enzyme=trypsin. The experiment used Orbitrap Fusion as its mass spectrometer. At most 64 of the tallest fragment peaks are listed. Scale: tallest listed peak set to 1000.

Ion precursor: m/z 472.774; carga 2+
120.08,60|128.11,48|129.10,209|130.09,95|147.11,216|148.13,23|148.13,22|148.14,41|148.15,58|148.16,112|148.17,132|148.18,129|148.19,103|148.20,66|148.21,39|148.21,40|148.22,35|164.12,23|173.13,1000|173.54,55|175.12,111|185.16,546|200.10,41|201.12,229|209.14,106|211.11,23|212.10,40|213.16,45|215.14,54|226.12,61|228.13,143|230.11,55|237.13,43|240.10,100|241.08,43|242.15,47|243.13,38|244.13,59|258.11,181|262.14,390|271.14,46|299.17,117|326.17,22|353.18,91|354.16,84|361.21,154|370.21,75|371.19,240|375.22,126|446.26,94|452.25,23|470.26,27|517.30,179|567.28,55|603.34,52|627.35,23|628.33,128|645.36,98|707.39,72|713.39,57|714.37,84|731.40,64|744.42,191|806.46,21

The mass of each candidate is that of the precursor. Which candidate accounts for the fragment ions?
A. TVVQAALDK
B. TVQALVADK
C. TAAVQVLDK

A - TVVQAALDK.

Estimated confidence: 99%
Peaks accounted for:
- 129.10: y1-H2O
- 130.09: y1-NH3
- 147.11: y1
- 173.13: a2
- 200.10: QA internal
- 201.12: b2
- 228.13: VQ internal
- 244.13: y2-H2O
- 262.14: y2
- 271.14: QAA internal
- 299.17: VQA internal
- 370.21: VQAA internal
- 371.19: AALD internal
- 375.22: y3
- 446.26: y4
- 517.30: y5
- 627.35: y6-H2O
- 628.33: y6-NH3
- 645.36: y6
- 744.42: y7
Probably co-isolated: VIQEIVDK (2+, m/z 472.28): b2 213.16, y3 361.21, b4 470.26, y5 603.34, y6 731.40